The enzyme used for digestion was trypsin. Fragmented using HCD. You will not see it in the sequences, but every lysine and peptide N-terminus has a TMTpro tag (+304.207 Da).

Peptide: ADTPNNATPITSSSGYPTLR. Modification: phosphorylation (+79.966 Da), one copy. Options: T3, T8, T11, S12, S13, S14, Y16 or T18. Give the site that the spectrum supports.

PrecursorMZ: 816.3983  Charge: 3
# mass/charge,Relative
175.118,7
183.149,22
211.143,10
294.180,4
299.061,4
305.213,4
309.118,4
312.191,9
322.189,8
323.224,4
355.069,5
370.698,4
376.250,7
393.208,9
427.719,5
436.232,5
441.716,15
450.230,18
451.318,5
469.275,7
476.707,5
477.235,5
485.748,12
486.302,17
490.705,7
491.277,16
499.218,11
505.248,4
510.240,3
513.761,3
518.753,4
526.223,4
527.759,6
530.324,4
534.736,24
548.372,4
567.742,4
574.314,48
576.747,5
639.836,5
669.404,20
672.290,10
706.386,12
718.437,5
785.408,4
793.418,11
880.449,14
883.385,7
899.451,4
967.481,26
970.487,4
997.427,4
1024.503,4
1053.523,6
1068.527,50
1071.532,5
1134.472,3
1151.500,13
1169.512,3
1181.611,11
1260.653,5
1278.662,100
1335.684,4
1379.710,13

For b3 at 672.290, b5 at 883.385 and y13 at 1379.710, T3 gives a match and placement on T8 gives none. Supporting ion data: y10 at 1068.527, y12 at 1278.662 and y13 at 1379.710. Fit: T3, not T11. There is a fit between y9 at 967.481, y10 at 1068.527 and y12 at 1278.662 and T3, and none between y9 at 967.481, y10 at 1068.527 and y12 at 1278.662 and S12. The modified site is T3, giving ADT[Phospho]PNNATPITSSSGYPTLR.

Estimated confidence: 0.99
Peaks accounted for: {"y1": 175.118, "y4": 486.302, "y6": 706.386, "y7": 793.418, "y8": 880.449, "y9": 967.481, "y10": 1068.527, "y11": 1181.611, "y12": 1278.662, "y12++": 639.836, "y13": 1379.710, "b1": 376.250, "b2": 491.277, "b3": 672.290, "b5": 883.385, "b6": 997.427, "b8": 1169.512, "y4-NH3": 469.275, "y12-H2O": 1260.653, "b3-H3PO4": 574.314, "b5-H3PO4": 785.408, "b6-H3PO4": 899.451, "b7-H3PO4": 970.487, "b8-H3PO4": 1071.532, "b8-H2O": 1151.500, "internal PI-CO": 183.149, "internal PI": 211.143, "internal TPI-H2O": 294.180, "internal TPI": 312.191, "tag ion": 305.213}